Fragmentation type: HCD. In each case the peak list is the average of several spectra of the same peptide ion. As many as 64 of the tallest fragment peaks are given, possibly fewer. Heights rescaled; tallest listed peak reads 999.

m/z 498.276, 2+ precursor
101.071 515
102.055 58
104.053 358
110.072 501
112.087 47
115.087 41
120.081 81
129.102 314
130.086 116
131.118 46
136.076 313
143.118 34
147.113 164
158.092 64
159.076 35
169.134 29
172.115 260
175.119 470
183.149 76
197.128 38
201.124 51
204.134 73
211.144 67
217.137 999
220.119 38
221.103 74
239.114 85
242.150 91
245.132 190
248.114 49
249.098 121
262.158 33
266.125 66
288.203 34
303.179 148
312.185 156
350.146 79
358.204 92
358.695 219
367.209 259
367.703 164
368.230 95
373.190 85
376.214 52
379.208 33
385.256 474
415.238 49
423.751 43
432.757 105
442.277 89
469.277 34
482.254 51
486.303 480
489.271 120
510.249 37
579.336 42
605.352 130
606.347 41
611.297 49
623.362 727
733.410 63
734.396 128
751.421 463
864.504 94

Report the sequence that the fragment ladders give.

The precursor at m/z 498.276, charge 2+, has a neutral mass of 994.537 Da.

From the C-terminus, the y series, with water plus one proton (19.018) as its origin:
y1 175.119: +156.101 = R
y2 288.203: +113.084 = L/I
y3 385.256: +97.053 = P
y4 486.303: +101.047 = T
y5 623.362: +137.059 = H
y6 751.421: +128.059 = Q
y7 864.504: +113.083 = L/I
Taking the last y ion from MH+ leaves 131.04 = M

b series, read from the N-terminus, beginning at a proton (1.007):
b2 245.132: +244.125 = perhaps F + P, or L/I + M (order unknown)
b3 373.190: +128.058 = Q
b4 510.249: +137.059 = H
b5 611.297: +101.048 = T
How far from the last b ion to MH+ minus water? 366.24 = residues not identified by this step

The match is MLQHTPIR (calculated mass 994.538 Da). These steps cannot tell L from I.

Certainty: confident
Assigned peaks: 101.071 imm Q | 104.053 imm M | 110.072 imm H | 112.087 imm R-NH3 | 158.092 y1-NH3 | 175.119 y1 | 183.149 internal-PI-CO | 211.144 internal-PI | 217.137 a2 | 221.103 internal-HT-H2O | 239.114 internal-HT | 242.150 internal-LQ | 245.132 b2 | 266.125 internal-QH | 288.203 y2 | 303.179 y5-H2O(2+) | 312.185 y5(2+) | 367.209 y6-H2O(2+) | 367.703 y6-NH3(2+) | 368.230 y3-NH3 | 373.190 b3 | 376.214 y6(2+) | 379.208 internal-LQH | 385.256 y3 | 423.751 y7-H2O(2+) | 432.757 y7(2+) | 469.277 y4-NH3 | 482.254 a4 | 486.303 y4 | 489.271 precursor-H2O(2+) | 510.249 b4 | 605.352 y5-H2O | 606.347 y5-H2O M+1 | 611.297 b5 | 623.362 y5 | 733.410 y6-H2O | 734.396 y6-NH3 | 751.421 y6 | 864.504 y7